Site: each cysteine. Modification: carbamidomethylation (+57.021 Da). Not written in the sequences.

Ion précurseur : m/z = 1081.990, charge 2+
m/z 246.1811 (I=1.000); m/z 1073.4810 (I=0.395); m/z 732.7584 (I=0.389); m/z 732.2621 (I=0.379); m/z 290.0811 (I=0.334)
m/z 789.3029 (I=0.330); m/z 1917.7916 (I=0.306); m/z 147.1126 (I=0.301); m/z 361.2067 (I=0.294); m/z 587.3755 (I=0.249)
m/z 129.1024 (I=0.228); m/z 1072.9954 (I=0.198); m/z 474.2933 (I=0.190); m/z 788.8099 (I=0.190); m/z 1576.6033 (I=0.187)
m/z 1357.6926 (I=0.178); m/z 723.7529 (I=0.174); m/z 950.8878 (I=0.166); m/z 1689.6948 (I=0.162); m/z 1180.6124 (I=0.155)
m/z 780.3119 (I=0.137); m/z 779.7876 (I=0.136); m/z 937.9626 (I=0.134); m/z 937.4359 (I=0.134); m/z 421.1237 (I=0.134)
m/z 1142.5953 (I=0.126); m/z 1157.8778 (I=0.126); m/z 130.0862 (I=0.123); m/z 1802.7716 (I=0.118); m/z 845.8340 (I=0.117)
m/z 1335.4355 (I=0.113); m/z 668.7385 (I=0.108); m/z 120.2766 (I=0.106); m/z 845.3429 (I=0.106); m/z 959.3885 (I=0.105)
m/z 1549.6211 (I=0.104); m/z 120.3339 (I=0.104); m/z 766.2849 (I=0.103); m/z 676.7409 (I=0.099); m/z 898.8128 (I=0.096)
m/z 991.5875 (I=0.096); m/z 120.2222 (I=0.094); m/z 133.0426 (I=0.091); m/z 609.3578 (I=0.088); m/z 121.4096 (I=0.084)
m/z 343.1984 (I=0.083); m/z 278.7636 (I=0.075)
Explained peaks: {"246.18": "y_2", "1073.48": "precursor-NH3^2", "290.08": "b_2", "1917.79": "b_15", "147.11": "y_1", "361.21": "y_3", "587.38": "y_5", "129.10": "y_1-H2O", "1073.00": "precursor-H2O^2", "474.29": "y_4", "1576.60": "b_12", "1357.69": "y_11", "1689.69": "b_13", "937.44": "y_15^2", "421.12": "b_3", "1142.60": "y_9", "130.09": "y_1-NH3", "1802.77": "b_14", "1335.44": "b_10", "991.59": "y_8", "133.04": "a_1", "343.20": "y_3-H2O"}
Suggested sequence: CEMEQQSQEYQILLDVK plus a sodium ion in place of a proton (+21.982 Da), site not determined
Match probability: 90%

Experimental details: The sample originates from Homo sapiens. Sample conditions: material: skin. Protease: trypsin. MS/MS on Orbitrap Exploris 480, fragmentation by HCD.